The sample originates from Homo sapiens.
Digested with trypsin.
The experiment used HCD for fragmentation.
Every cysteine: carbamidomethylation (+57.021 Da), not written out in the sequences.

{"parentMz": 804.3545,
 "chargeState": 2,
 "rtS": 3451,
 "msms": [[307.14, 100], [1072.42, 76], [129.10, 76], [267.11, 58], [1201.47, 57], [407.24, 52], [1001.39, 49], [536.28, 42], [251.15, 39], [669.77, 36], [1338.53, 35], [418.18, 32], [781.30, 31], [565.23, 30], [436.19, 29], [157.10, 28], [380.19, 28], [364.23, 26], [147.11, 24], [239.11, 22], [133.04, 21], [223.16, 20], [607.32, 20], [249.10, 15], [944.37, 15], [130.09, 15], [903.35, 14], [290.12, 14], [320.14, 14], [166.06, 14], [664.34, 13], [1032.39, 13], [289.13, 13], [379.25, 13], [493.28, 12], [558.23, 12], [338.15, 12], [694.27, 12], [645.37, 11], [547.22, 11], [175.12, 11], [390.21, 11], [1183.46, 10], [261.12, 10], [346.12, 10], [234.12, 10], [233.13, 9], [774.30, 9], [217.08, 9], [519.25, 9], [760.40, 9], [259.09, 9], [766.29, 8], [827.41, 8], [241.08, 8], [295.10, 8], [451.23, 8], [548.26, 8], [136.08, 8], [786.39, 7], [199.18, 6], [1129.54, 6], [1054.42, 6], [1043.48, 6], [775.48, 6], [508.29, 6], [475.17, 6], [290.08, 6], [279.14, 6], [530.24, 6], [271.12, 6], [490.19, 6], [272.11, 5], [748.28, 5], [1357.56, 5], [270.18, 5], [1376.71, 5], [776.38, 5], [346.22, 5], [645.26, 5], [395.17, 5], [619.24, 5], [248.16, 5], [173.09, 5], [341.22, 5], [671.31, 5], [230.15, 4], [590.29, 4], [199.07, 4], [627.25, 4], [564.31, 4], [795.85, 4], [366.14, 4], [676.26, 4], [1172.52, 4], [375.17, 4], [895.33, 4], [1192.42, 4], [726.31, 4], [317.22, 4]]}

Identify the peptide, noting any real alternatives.
[Carbamyl]-IIHEAGYSEEECK
Confidence in the match: very high, 99%

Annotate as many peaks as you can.
307.14  y2
1072.42  y9
129.10  a1
267.11  int. HE
1201.47  y10
407.24  b3
1001.39  y8
536.28  b4
251.15  int. IH
669.77  y11^2
1338.53  y11
418.18  y3-H2O
781.30  y6
565.23  y4
436.19  y3
157.10  b1
380.19  int. IHE
147.11  y1
239.11  int. HE-CO
133.04  immonium C(cam)
223.16  int. IH-CO
607.32  b5
249.10  int. HE-H2O
944.37  y7
130.09  y1-NH3
290.12  y2-NH3
320.14  int. HEA-H2O
664.34  b6
289.13  y2-H2O
379.25  a3
338.15  int. HEA
694.27  y5
547.22  y4-H2O
1183.46  y10-H2O
346.12  int. SEE
217.08  int. SE
259.09  int. EE
827.41  b7
241.08  int. EE-H2O
451.23  int. IHEA
136.08  immonium Y
1054.42  y9-H2O
1043.48  b9
508.29  a4
475.17  int. SEEE
290.08  int. EC
270.18  b2
395.17  int. HEAG
199.07  int. SE-H2O
795.85  p-NH3^2
676.26  y5-H2O
1172.52  b10
726.31  y12^2

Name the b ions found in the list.
b1, b2, b3, b4, b5, b6, b7, b9 and b10.

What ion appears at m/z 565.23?
The m/z 565.23 peak is y4, meaning the last 4 residues (EECK), charge 1+.